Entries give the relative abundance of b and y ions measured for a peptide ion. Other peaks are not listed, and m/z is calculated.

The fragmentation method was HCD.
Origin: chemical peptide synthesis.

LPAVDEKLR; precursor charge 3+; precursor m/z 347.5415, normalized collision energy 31
660.367; 999 (y5)
759.436; 730 (y6)
830.473; 719 (y7)
175.119; 674 (y1)
288.203; 640 (y2)
464.267; 573 (y8^2)
415.740; 494 (y7^2)
545.341; 471 (y4)
380.222; 292 (y6^2)
416.298; 292 (y3)
273.174; 236 (y4^2)
330.687; 180 (y5^2)
211.144; 67 (b2)
208.653; 56 (y3^2)
282.181; 34 (b3)
496.277; 34 (b5)
753.414; 11 (b7)

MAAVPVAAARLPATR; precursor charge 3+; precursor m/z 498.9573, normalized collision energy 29
561.841; 999 (y11^2)
646.893; 450 (y13^2)
682.412; 270 (y14^2)
274.122; 220 (b3)
611.375; 120 (y12^2)
203.085; 110 (b2)
175.119; 20 (y1)
373.190; 20 (b4)
463.780; 20 (y9^2)
513.314; 20 (y10^2)

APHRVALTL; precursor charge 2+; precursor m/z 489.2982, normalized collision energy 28
405.253; 999 (y7^2)
453.780; 719 (y8^2)
233.150; 689 (y2)
745.447; 639 (b7)
423.751; 609 (b8^2)
373.227; 529 (b7^2)
809.499; 420 (y7)
316.685; 360 (b6^2)
632.363; 320 (b6)
132.102; 310 (y1)
169.097; 150 (b2)
672.440; 150 (y6)
846.494; 140 (b8)
561.326; 100 (b5)
462.257; 80 (b4)
281.166; 70 (b5^2)
306.156; 60 (b3)
346.234; 50 (y3)
906.552; 50 (y8)

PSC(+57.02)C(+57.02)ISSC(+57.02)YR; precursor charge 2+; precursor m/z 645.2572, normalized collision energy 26
672.277; 999 (y5)
1192.454; 470 (y9)
945.392; 450 (y7)
553.215; 440 (y8^2)
1105.422; 420 (y8)
785.361; 370 (y6)
585.245; 240 (y4)
185.092; 230 (b2)
505.153; 200 (b4)
618.237; 200 (b5)
345.123; 160 (b3)
596.731; 130 (y9^2)
498.213; 80 (y3)
175.119; 70 (y1)
705.269; 60 (b6)
338.182; 50 (y2)
473.199; 20 (y7^2)
792.302; 20 (b7)
1115.396; 20 (b9)

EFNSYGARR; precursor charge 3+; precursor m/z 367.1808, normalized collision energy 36
175.119; 999 (y1)
355.191; 764 (y6^2)
230.143; 548 (y4^2)
412.212; 548 (y7^2)
311.675; 470 (y5^2)
459.279; 274 (y4)
622.342; 59 (y5)
201.632; 39 (y3^2)
402.257; 39 (y3)
485.746; 39 (y8^2)
709.374; 39 (y6)
331.220; 20 (y2)

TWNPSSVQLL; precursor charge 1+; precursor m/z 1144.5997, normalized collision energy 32
288.134; 999 (b2)
743.430; 569 (y7)
402.177; 539 (b3)
772.362; 150 (b7)
373.245; 140 (y3)
900.421; 140 (b8)
132.102; 120 (y1)
673.294; 120 (b6)
1013.505; 90 (b9)
245.186; 50 (y2)